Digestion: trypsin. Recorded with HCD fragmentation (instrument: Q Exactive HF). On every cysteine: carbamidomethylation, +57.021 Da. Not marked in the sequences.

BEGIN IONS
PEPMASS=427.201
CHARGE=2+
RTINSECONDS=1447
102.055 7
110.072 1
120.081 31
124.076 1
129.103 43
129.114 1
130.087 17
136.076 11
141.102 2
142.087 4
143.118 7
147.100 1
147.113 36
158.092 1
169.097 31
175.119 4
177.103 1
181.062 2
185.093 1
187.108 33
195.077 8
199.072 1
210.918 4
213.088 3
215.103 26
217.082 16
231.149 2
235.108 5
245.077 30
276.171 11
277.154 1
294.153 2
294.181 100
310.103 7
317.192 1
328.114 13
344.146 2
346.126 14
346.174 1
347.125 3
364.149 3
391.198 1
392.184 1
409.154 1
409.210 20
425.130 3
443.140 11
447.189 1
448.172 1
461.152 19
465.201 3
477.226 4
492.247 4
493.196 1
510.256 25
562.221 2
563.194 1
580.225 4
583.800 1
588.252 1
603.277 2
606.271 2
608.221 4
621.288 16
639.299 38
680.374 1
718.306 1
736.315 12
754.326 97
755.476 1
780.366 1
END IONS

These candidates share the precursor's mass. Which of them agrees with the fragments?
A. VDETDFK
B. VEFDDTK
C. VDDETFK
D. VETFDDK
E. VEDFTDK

Best fit: A
Tally of matched b and y ions: 8 for A, 2 for B, 5 for C, 3 for D and 4 for E.

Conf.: 0.99
Fragment assignments:
  102.06 immonium E
  120.08 immonium F
  129.10 y1-H2O
  130.09 y1-NH3
  147.11 y1
  187.11 a2
  199.07 TD-H2O internal
  215.10 b2
  217.08 TD internal
  245.08 DE internal
  276.17 y2-H2O
  277.15 y2-NH3
  294.18 y2
  328.11 DET-H2O internal
  344.15 b3
  346.13 DET internal
  364.15 TDF internal
  391.20 y3-H2O
  392.18 y3-NH3
  409.21 y3
  461.15 DETD internal
  492.25 y4-H2O
  493.20 ETDF internal
  510.26 y4
  621.29 y5-H2O
  639.30 y5
  736.32 y6-H2O
  754.33 y6